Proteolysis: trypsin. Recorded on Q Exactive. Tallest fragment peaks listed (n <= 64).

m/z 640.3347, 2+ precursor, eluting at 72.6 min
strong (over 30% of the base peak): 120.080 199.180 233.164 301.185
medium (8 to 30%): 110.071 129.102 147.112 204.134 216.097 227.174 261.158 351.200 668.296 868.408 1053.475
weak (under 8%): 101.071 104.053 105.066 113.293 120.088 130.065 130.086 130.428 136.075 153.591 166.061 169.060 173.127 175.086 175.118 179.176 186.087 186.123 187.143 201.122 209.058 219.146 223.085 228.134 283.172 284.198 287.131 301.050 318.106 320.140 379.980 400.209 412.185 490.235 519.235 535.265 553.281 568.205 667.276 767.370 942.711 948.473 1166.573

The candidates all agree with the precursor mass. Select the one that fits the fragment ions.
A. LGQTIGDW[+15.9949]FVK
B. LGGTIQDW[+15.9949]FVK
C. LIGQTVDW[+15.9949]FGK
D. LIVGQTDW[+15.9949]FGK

Result: C, LIGQTVDW[+15.9949]FGK.

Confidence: 90%
Peaks accounted for: immonium Q (101.071); immonium F (120.080); y1-18 (129.102); y1-17 (130.086); y1 (147.112); int. TV-28 (173.127); int. GQ (186.087); y2-18 (186.123); a2 (199.180); int. TV (201.122); y2 (204.134); b2 (227.174); b3 (284.198); int. GQT (287.131); int. DW[+15.9949] (318.106); y3 (351.200); y8-17^2 (490.235); y4-18 (535.265); y4 (553.281); y5 (668.296); y6 (767.370); y7 (868.408); y10 (1166.573)